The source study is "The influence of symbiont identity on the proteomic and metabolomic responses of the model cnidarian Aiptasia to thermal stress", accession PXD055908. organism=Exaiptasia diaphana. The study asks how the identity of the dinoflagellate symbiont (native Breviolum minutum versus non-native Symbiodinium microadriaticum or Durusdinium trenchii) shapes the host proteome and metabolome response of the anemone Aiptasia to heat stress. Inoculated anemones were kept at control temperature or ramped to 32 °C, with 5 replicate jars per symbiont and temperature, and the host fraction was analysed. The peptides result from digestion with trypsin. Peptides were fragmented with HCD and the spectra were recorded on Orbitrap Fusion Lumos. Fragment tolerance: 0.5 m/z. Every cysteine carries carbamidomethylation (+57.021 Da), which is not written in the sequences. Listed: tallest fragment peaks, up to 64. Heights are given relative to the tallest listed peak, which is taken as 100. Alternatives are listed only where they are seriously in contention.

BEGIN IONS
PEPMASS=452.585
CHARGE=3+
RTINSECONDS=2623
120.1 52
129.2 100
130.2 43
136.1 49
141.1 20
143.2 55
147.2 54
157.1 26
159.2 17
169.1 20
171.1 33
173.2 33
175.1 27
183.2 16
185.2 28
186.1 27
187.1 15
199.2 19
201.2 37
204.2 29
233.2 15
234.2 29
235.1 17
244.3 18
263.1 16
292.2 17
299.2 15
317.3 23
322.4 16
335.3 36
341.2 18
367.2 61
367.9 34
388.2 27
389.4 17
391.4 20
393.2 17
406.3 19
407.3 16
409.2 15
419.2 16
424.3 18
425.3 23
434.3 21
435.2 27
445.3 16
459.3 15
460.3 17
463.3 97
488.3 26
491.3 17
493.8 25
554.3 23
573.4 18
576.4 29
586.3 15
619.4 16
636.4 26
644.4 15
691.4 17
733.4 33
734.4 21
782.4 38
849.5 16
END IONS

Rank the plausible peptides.
ANALHYLNAALGK (prob. 0.98)

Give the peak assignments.
147.2 is y1; 204.2 is y2; 317.3 is y3; 388.2 is y4; 459.3 is y5; 573.4 is y6; 849.5 is y8; 425.3 is y8 2+; 493.8 is y9 2+; 367.2 is y10 3+; 299.2 is y3-H2O; 169.1 is b2-NH3; 129.2 is y1-H2O or b3 2+; 136.1 is imm Y

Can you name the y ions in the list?
y1, y2, y3, y4, y5, y6, y8, y9 and y10.

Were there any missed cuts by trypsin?
No missed sites.

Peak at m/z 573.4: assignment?
You are looking at y6 at m/z 573.4, which corresponds to the last 6 residues (NAALGK), charge 1+.

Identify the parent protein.
Aminoacyl tRNA synthase complex-interacting multifunctional protein 2 (A0A913XDM3), residues 247 to 259.